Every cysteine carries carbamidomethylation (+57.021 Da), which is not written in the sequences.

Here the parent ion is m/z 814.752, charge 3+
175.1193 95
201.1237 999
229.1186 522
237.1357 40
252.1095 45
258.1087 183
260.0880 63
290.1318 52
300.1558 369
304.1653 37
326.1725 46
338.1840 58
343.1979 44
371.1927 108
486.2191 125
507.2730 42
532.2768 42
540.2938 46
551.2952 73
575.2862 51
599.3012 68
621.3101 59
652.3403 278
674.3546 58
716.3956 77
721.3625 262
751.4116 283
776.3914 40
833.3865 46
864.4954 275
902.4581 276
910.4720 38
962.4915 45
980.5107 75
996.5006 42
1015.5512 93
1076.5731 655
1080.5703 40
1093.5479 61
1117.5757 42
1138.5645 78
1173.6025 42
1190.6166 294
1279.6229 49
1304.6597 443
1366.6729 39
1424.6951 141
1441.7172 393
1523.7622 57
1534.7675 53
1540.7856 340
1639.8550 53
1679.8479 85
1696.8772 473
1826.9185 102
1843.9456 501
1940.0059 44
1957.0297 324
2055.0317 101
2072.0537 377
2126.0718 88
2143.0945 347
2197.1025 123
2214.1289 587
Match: DIAADLFGVVHNNPDIVTNVYR
Estimated probability: 98%
Alternative assignments: none found
PTMs: none
Molecular formula: C109H168N30O34
Calculated mass: 2441.2339 Da
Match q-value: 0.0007
Order taken from the database: D1-I2, P14-D15, N19-V20
Labelled peaks: 175.1193 -> y1, 201.1237 -> a2, 229.1186 -> b2, 237.1357 -> int(VH), 252.1095 -> int(HN), 258.1087 -> int(AAD), 300.1558 -> b3, 304.1653 -> int(FGV), 326.1725 -> int(PDI), 338.1840 -> y2, 343.1979 -> a4, 371.1927 -> b4, 486.2191 -> b5, 551.2952 -> y4, 599.3012 -> b6, 652.3403 -> y5, 721.3625 -> y12^2, 751.4116 -> y6, 864.4954 -> y7, 902.4581 -> b9, 962.4915 -> y8-NH3, 1076.5731 -> y9, 1190.6166 -> y10, 1304.6597 -> y11, 1366.6729 -> b13, 1424.6951 -> y12-NH3, 1441.7172 -> y12, 1523.7622 -> y13-NH3, 1540.7856 -> y13, 1639.8550 -> y14, 1679.8479 -> y15-NH3, 1696.8772 -> y15, 1826.9185 -> y16-NH3, 1843.9456 -> y16, 1940.0059 -> y17-NH3, 1957.0297 -> y17, 2055.0317 -> y18-NH3, 2072.0537 -> y18, 2126.0718 -> y19-NH3, 2143.0945 -> y19, 2197.1025 -> y20-NH3, 2214.1289 -> y20

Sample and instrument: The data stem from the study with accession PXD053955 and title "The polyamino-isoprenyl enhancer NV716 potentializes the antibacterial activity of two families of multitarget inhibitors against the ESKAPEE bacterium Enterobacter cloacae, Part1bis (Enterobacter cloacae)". Sampled organism(s): Enterobacter cloacae. Protein cleavage by trypsin. The instrument was Q Exactive Plus. Fragment m/z values are singly charged equivalents where a charge could be assigned, and as recorded otherwise.